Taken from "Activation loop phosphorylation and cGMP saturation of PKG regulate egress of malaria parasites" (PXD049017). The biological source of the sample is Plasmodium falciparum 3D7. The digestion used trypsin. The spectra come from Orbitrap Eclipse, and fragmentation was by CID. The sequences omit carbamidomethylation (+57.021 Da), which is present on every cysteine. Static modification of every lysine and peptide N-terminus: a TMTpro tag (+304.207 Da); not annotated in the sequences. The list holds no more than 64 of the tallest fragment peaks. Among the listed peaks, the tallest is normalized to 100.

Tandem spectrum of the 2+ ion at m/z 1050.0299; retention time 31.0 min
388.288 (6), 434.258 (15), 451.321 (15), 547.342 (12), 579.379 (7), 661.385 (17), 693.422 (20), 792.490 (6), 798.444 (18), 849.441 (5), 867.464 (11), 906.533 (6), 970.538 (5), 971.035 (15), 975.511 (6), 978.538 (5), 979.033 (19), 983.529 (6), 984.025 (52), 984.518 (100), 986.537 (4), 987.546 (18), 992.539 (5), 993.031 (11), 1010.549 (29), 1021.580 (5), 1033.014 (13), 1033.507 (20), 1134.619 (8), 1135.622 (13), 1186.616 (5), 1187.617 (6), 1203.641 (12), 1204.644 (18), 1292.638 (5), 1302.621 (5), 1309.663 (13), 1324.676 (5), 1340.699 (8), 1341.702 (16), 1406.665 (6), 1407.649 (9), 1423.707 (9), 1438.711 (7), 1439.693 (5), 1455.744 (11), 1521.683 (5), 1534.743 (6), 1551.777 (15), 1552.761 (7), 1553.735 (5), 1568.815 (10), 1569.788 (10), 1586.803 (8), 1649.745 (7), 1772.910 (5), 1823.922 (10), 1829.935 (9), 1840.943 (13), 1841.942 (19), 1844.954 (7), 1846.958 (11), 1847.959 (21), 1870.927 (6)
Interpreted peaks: 434.258 = b1; 451.321 = y1; 547.342 = b2; 579.379 = y2; 661.385 = b3; 693.422 = y3; 792.490 = y4; 798.444 = b4; 867.464 = b5-H3PO4; 906.533 = y5; 1134.619 = y7; 1203.641 = y8-H3PO4; 1340.699 = y9-H3PO4
Candidate: EINHS[Phospho]NNNVNQK - 99%
Elemental formula: C72[13C]14H142N23[15N]4O31P
Precursor mass error: -0.1 ppm
Explained intensity: 20%
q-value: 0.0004
Source protein: Basal complex transmembrane protein 2 (PF3D7_0704100, C0H4K4)
Taxon: Plasmodium falciparum
Residues the ladder does not order: none